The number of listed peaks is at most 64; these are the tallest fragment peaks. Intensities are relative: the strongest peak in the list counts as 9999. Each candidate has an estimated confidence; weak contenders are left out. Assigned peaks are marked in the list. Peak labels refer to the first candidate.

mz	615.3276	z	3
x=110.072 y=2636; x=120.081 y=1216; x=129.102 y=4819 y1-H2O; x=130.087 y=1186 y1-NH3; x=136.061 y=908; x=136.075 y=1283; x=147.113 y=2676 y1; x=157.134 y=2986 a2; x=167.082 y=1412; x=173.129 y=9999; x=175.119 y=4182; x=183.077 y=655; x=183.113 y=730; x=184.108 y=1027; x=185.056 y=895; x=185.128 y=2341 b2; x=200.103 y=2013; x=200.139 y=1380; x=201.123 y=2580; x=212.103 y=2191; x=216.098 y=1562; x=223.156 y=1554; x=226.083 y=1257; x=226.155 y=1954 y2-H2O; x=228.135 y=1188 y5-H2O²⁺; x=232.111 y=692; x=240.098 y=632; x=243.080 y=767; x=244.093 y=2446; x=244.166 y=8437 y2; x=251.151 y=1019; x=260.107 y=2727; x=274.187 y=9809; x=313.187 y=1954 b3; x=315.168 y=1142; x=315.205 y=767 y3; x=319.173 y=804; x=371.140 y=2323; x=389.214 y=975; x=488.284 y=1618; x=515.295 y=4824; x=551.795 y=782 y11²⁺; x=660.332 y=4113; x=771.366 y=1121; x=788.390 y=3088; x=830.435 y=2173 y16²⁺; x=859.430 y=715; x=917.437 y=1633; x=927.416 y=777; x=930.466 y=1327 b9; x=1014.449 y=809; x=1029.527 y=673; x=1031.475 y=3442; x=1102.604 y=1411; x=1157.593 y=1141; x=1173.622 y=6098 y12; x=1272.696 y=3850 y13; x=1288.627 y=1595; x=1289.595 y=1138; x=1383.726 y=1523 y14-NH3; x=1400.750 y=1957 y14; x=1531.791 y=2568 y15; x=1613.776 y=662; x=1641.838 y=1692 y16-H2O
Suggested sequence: IAQMQVASTTRPSSAAPK (very strong)
Precursor error: -0.7 ppm
Intensity explained: 36%
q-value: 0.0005
Protein: non-specific serine/threonine protein kinase (SFRICE_023218, A0A2H1WAZ1)
Residues: 157-174
Species: Spodoptera frugiperda
Order not fixed by the main ion series: I1-A2, S8-T9, T10-A15

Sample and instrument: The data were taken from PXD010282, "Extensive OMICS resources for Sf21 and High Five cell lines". The study covers Spodoptera frugiperda and Trichoplusia ni. Protein cleavage by trypsin. Fragments with a clear isotope pattern were recalculated as singly charged ions.